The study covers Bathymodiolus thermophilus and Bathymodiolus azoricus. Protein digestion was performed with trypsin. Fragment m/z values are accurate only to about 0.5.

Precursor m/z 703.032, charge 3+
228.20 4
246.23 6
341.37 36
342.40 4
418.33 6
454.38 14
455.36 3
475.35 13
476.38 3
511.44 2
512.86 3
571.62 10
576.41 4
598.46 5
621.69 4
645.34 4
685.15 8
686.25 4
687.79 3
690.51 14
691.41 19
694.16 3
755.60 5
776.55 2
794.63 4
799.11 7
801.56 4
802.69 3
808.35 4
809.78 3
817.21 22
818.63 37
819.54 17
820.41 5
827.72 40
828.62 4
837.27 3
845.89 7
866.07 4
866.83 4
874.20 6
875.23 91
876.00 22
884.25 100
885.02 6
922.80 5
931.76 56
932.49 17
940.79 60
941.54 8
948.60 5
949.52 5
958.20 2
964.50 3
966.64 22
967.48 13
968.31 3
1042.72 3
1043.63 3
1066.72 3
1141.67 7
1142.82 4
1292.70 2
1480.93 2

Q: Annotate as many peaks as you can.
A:
246.23 y2
418.33 y4
475.35 y5
576.41 y6
690.51 y7
966.64 y9
755.60 y14++
799.11 y15++
827.72 y16++
884.25 y17++
940.79 y18++
341.37 b3
454.38 b4
511.44 b5
598.46 b6
794.63 b8
1042.72 b10
1141.67 b11
571.62 b11++
817.21 b15++
874.20 b17++
931.76 b18++
801.56 y8-H2O
948.60 y9-H2O
818.63 y16-H2O++
875.23 y17-H2O++
776.55 b8-H2O
958.20 b19-H2O++
455.36 b4 isotope
476.38 y5 isotope
967.48 y9 isotope
1142.82 b11 isotope

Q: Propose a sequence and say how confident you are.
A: NLIIGSPVTFVFENTGGDAR
Probability: 0.99
Alternative assignments: none

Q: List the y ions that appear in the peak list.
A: y2, y4, y5, y6, y7, y9, y14, y15, y16, y17 and y18.

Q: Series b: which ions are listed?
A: b3, b4, b5, b6, b8, b10, b11, b15, b17 and b18.